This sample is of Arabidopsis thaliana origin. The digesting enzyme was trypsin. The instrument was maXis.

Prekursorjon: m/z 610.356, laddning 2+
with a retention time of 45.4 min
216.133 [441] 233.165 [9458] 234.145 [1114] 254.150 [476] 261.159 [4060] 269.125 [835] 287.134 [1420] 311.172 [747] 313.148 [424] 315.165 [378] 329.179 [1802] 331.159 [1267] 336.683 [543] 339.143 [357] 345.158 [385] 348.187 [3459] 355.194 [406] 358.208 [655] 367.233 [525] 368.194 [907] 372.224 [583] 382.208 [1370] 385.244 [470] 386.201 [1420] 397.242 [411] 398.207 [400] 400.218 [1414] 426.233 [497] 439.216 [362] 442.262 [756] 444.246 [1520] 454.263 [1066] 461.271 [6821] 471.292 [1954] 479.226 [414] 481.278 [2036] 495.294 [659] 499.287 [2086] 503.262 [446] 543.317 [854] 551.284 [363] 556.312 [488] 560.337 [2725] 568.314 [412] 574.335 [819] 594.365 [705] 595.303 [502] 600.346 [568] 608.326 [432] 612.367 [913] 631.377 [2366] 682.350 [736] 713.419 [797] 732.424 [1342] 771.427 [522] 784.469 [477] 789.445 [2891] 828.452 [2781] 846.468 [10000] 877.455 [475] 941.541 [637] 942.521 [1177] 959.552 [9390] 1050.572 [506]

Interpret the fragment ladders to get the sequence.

In neutral form, the 2+ precursor at m/z 610.356 has a mass of 1218.697 Da.

Reading from the C-terminal end, the y series starts at water plus a proton (19.018):
y2 234.145: +215.127 = a gap that fits K + S (order open)
y3 348.187: +114.042 = N
y4 461.271: +113.084 = L/I
y5 560.337: +99.066 = V
y6 631.377: +71.040 = A
y7 732.424: +101.047 = T
y8 789.445: +57.021 = G
y9 846.468: +57.023 = G
y10 959.552: +113.084 = L/I
Gap from the last y ion to MH+: 260.15 = a gap that fits F + L/I (order open)

Reading, N- to C-terminus: [260.15 Da]LGGTAVLN[215.127 Da] (unresolved stretches are given as masses). Any L could be I.

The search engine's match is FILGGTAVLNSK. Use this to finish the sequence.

- FI: calculated 260.152, observed 260.15
- SK: calculated 215.127, observed 215.127
The whole peptide comes to 1218.697 Da, against 1218.697 measured.

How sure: almost certain, 99%
Ion assignments: {"234.15": "y2 +SK", "348.19": "y3 +N", "461.27": "y4 +L", "560.34": "y5 +V", "631.38": "y6 +A", "732.42": "y7 +T", "789.45": "y8 +G", "846.47": "y9 +G", "959.55": "y10 +L", "261.16": "b2 +FI", "216.13": "y2-H2O", "331.16": "y3-NH3", "444.25": "y4-NH3", "543.32": "y5-NH3", "828.45": "y9-H2O", "941.54": "y10-H2O", "942.52": "y10-NH3", "233.17": "a2", "287.13": "internal GGTA", "315.17": "internal LNS", "329.18": "internal LGGT", "385.24": "internal TAVL"}